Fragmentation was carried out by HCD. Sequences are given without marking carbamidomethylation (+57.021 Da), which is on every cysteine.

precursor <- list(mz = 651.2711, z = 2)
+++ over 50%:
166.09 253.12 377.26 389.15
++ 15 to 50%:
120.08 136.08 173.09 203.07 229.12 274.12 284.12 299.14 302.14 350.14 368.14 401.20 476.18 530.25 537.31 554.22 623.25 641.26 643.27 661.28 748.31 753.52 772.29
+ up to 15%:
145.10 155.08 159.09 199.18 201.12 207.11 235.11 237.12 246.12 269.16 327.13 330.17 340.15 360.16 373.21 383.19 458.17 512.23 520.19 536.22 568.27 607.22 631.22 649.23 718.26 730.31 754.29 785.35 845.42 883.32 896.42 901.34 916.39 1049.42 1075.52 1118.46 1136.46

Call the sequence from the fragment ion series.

Precursor at m/z 651.2711 and 2+, hence neutral mass 1300.528 Da.

y ladder from the C-terminus, baseline water + proton = 19.018:
y1 166.09: +147.07 = F
y2 253.12: +87.03 = S
y3 368.14: +115.02 = D
y4 554.22: +186.08 = W
y5 641.26: +87.04 = S
y6 772.29: +131.03 = M
y7 901.34: +129.05 = E
Spacing between the final y ion and MH+: 400.19 = a stretch that the mass alone does not identify

b ladder, read from the N-terminal end, beginning with a proton (1.007):
b2 173.09: +172.08 = possibly A + T
b3 302.14: +129.05 = E
b4 401.20: +99.06 = V
b5 530.25: +129.05 = E
b6 661.28: +131.03 = M
b7 748.31: +87.03 = S
b9 1049.42: +301.11 = possibly D + W
b10 1136.46: +87.04 = S
Mass difference, last b ion to MH+ minus H2O: 147.06 = F

So far the sequence reads [172.08]EVEMSWDSF, with masses in place of the unread parts.

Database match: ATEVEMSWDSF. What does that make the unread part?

172.08 = AT (calculated 172.085)
The peptide's calculated mass is 1300.528 Da.

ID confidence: 0.99
Explained peaks: 166.09 is y1+; 253.12 is y2+; 368.14 is y3+; 554.22 is y4+; 641.26 is y5+; 772.29 is y6+; 901.34 is y7+; 173.09 is b2+; 302.14 is b3+; 401.20 is b4+; 530.25 is b5+; 661.28 is b6+; 748.31 is b7+; 1049.42 is b9+; 1136.46 is b10+; 235.11 is y2-H2O+; 350.14 is y3-H2O+; 536.22 is y4-H2O+; 623.25 is y5-H2O+; 754.29 is y6-H2O+; 155.08 is b2-H2O+; 284.12 is b3-H2O+; 383.19 is b4-H2O+; 512.23 is b5-H2O+; 643.27 is b6-H2O+; 730.31 is b7-H2O+; 916.39 is b8-H2O+; 145.10 is a2+; 373.21 is a4+; 201.12 is internal-EV-CO; 203.07 is internal-DS; 229.12 is internal-EV; 246.12 is internal-SW-CO; 274.12 is internal-SW; 330.17 is internal-TEV; 360.16 is internal-VEM; 389.15 is internal-SWD; 476.18 is internal-SWDS; 520.19 is internal-MSWD; 120.08 is imm. F; 159.09 is imm. W